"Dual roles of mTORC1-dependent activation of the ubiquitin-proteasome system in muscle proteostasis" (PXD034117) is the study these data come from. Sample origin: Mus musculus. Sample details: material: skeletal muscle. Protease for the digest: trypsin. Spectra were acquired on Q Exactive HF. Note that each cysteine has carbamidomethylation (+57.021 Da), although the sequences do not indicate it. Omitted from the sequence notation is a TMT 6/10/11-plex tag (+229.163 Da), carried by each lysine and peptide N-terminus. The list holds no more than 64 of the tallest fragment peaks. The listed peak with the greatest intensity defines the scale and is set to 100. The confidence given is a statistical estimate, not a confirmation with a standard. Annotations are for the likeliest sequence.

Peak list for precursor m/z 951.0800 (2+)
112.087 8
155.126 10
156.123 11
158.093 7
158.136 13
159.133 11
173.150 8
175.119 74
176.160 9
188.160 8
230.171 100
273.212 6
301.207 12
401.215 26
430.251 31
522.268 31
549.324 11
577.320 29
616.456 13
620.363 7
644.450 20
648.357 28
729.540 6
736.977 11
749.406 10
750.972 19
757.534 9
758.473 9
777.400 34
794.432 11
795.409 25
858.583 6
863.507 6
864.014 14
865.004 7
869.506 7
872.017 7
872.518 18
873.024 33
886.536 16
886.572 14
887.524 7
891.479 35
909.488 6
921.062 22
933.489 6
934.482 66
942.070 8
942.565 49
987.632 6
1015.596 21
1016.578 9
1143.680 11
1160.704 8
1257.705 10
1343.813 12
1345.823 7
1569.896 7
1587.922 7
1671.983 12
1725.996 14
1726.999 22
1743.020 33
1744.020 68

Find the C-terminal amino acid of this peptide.
That is arginine (R).

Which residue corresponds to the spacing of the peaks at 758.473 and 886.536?
Here the gap is 128.063, a match for glutamine (Q) with its residue mass of 128.059.

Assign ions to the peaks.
{"cleaved tag": 230.171, "y1": 175.119, "prec-NH3(2+)": 942.565, "y3": 401.215, "b2": 644.450, "b7(2+)": 750.972, "y5": 886.536, "b9(2+)": 864.014, "b4": 886.572, "a2": 616.456, "b6": 1143.680, "y8": 1257.705, "b3": 757.534, "y4": 758.473, "R-NH3 immonium": 112.087, "prec-H2O(2+)": 942.070, "y1-NH3": 158.093, "y5-NH3": 869.506, "a4": 858.583, "a3": 729.540}

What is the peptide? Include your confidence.
GKLEEQKPER - very high

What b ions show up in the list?
b2, b3, b4, b6, b7 and b9.

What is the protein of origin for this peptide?
Translationally-controlled tumor protein (Tpt1, P63028), residues 101 to 110.

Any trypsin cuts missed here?
Missed cleavage count: 1; located after K2.